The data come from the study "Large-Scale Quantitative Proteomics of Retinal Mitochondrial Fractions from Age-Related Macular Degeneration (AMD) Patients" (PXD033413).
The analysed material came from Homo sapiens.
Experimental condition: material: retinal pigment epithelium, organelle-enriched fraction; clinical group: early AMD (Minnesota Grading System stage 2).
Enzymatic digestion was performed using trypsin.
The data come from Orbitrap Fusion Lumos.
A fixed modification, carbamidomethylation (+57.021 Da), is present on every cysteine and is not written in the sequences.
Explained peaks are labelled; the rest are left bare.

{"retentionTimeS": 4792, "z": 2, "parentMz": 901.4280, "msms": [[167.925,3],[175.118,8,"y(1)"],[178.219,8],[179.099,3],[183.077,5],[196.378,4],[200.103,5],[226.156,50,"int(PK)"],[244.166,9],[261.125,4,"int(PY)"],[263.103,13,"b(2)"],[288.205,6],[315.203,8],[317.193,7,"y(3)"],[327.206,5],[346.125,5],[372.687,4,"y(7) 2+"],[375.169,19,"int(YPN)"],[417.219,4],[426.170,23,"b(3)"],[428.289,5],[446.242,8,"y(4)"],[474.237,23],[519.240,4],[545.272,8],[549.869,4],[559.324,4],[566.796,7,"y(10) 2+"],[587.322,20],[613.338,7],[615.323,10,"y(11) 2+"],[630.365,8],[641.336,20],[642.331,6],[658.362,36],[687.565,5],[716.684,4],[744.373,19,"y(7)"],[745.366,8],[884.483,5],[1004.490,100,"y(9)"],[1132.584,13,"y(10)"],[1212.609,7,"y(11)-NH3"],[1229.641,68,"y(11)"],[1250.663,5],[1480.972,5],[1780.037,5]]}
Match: FDYFPKPYPNSEAAR, 0.99
Modified residues: none; Molecular formula: C85H116N20O24; Share of listed intensity explained: 59%; Backbone bonds with an ion: 9 of 14; Protein: Cytochrome c1, heme protein, mitochondrial (CYC1, P08574); Species: Homo sapiens; Measured neutral mass: 1800.841 Da; Residues the ladder does not order: F1-D2, P7-Y8, P9-S11